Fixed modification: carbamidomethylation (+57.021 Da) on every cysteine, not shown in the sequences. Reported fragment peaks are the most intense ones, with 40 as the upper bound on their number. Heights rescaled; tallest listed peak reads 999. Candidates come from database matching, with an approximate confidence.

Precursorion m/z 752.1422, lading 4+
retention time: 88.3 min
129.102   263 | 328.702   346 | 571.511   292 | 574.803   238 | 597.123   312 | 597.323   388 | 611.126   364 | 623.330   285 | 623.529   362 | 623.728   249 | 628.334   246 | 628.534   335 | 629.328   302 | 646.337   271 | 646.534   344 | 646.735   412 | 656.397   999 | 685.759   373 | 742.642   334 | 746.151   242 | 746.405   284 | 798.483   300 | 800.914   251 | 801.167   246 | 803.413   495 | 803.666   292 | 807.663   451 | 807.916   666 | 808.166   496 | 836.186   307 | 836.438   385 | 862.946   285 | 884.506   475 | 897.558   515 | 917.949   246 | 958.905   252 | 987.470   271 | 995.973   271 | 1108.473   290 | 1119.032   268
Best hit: ITLRLNSVPEEHTDDNSSIDLPLTTPK (fairly confident, 90%)
Theoretical neutral mass: 3004.5353 Da
Precursor mass error: +1.5 ppm
Matched intensity: 30%
Peak annotations:
- y6, 656.397
- b8, 897.558
- b14^2, 803.413
- y8, 884.506
- y6^2, 328.702
- b7, 798.483
- b18-H2O^2, 995.973
- b20^2, 1119.032
- y1-H2O, 129.102
- b16^2, 917.949

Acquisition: Digested with trypsin. Acquisition details: instrument Orbitrap Exploris 480, fragmentation HCD.